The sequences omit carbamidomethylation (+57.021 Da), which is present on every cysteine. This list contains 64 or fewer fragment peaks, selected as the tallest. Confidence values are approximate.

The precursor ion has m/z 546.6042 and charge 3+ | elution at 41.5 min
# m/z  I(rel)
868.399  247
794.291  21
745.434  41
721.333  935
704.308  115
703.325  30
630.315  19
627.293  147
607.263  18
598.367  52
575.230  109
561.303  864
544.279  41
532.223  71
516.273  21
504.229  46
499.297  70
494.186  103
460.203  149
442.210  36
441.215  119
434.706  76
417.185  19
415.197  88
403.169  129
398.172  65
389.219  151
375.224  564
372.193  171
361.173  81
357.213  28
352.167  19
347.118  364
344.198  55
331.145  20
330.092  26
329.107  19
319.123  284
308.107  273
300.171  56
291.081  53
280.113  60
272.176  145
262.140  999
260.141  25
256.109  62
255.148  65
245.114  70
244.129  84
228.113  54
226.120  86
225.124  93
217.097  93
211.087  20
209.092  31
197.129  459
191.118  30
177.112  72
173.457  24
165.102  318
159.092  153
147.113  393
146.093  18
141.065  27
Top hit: (+26)-NFDFEDVFVNIPR
Conf.: speculative
Other contenders: none close
Assigned peaks:
272.176	y2
499.297	y4
598.367	y5
745.434	y6
141.065	b1
794.291	b6
255.148	y2-17
532.223	b4-18
260.141	a2

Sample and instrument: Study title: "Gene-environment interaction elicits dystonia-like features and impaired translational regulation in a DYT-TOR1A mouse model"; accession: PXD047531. Species: Mus musculus. Conditions of this sample: material: cerebral cortex; treatment: naive (no nerve injury); fraction: 5. The proteins had been digested by trypsin. The mass spectrometer used was Orbitrap Fusion, with HCD as the fragmentation method.